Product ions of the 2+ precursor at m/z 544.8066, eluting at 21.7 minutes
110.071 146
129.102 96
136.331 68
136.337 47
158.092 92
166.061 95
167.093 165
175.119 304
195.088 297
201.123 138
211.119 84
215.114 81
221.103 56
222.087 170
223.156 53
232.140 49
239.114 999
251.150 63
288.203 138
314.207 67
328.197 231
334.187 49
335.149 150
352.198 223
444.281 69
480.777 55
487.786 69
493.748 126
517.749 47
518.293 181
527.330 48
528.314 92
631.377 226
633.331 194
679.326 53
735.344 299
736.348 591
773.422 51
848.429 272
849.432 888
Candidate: AGSK[GG]ITEIR
Confidence: fairly high, 90%
Theoretical neutral mass: 1087.5986 Da
Mass error: +0.1 ppm
Share of listed intensity explained: 14%
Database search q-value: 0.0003
Protein match: PolyC-binding proteins alphaCP-1 and related KH domain proteins (A0A0F7SSP8)
Organism: Phaffia rhodozyma
Observed mass: 1087.599 Da
Stretches of unproven order: A1-G2, S3-K4, T6-E7
Marked peaks:
m/z 158.09: y1-NH3
m/z 175.12: y1
m/z 288.20: y2
m/z 480.78: y7^2
m/z 518.29: y4
m/z 631.38: y5

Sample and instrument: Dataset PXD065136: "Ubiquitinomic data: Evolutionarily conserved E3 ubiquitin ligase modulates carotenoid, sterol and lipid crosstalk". The sample was taken from Phaffia rhodozyma. Recorded for this sample: strain: CBS 6938; material: cells; time: 12 h culture; extract: K-ε-GG ubiquitin remnant peptide enrichment. The protein sample was treated with trypsin for digestion. MS instrument: Q Exactive HF-X | fragmentation: HCD.